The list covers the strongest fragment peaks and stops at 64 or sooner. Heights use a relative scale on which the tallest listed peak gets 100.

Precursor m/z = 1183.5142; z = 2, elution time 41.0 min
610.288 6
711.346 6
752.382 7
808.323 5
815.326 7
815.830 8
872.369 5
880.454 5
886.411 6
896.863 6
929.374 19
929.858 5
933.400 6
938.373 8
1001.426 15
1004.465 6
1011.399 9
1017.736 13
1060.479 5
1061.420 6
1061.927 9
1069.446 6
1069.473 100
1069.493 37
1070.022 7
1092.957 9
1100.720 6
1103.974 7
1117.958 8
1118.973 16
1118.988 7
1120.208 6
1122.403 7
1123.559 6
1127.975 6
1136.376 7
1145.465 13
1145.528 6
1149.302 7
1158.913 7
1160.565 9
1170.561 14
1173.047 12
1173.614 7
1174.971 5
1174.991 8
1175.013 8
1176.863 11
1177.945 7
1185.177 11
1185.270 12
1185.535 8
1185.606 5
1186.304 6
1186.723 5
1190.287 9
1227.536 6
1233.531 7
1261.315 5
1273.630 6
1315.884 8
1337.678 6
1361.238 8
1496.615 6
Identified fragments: 610.288 b5; 752.382 y7; 886.411 b7; 929.374 b16^2+; 1001.426 b8; 1004.465 y9; 1060.479 y18-H2O^2+; 1061.420 b18^2+; 1061.927 b18^2+ iso1; 1069.473 y18^2+; 1117.958 b19^2+; 1175.013 p-NH3^2+; 1233.531 b10
Proposed peptide: (ac)-ADPRQEFDTMEDHAGDYTLL 0.99
Modified residues: acetylation on the N-terminus | Calculated monoisotopic mass: 2365.0169 Da | Precursor error: -1.3 ppm | Matched intensity: 32% | Cleavages seen: 10 of 19 | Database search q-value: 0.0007 | Precursor neutral mass: 2365.014 Da

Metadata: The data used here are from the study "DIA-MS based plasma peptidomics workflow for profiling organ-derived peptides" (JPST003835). Sample species: Mus musculus. Endogenous peptide extraction from mouse plasma (6 µL equivalent) and organs (400 µg equivalent); timsTOF HT LC-MS with DDA and DIA acquisition; some liver DDA runs compare precursor charge ranges 1-5 and 2-5. Enzyme: none (no digestion step). The data come from timsTOF HT.